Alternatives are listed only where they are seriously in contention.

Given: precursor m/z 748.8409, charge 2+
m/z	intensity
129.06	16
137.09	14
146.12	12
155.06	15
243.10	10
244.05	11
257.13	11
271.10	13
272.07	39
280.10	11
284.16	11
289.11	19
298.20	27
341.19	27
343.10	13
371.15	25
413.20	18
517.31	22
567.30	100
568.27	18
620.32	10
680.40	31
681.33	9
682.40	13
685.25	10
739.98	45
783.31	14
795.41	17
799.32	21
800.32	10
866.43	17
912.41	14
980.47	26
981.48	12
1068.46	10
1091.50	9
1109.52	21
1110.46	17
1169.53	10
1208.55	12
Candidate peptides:
1. QC[Carbamidomethyl]VENADLPEGEK[Label:13C(6)15N(2)] (prob. 0.99)
Mods: carbamidomethylation on C2 and a heavy SILAC label on K13 | Calculated mass: 1495.6704 Da | Error: -2.1 ppm | Matched intensity: 74% | Cleavages seen: 10 of 12 | Source protein: 26S proteasome non-ATPase regulatory subunit 1 (PSMD1, Q99460) | Residues: 111-123 | Species: Homo sapiens | Observed mass: 1495.667 Da
Identified fragments:
| m/z | ion |
|---|---|
| 155.06 | y1 |
| 284.16 | y2 |
| 341.19 | y3 |
| 567.30 | y5 |
| 680.40 | y6 |
| 795.41 | y7 |
| 866.43 | y8 |
| 980.47 | y9 |
| 1109.52 | y10 |
| 1208.55 | y11 |
| 289.11 | b2 |
| 517.31 | b4 |
| 137.09 | y1-H2O |
| 1091.50 | y10-H2O |
| 271.10 | b2-H2O |
| 272.07 | b2-NH3 |
| 371.15 | b3-NH3 |
| 685.25 | b6-NH3 |
| 799.32 | b7-H2O |
| 912.41 | b8-H2O |
| 739.98 | precursor-H2O^2 |
| 568.27 | y5+i |
| 681.33 | y6+i |
| 981.48 | y9+i |
| 1110.46 | y10+i |

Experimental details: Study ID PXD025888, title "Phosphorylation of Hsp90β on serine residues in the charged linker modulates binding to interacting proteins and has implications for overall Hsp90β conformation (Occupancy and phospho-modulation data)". Species sampled: Homo sapiens. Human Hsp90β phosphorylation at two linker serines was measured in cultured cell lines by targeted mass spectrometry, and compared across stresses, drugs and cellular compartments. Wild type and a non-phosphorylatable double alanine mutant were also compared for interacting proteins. MS instrument: Orbitrap Fusion. The fragment scans are low resolution (about ±0.5 m/z).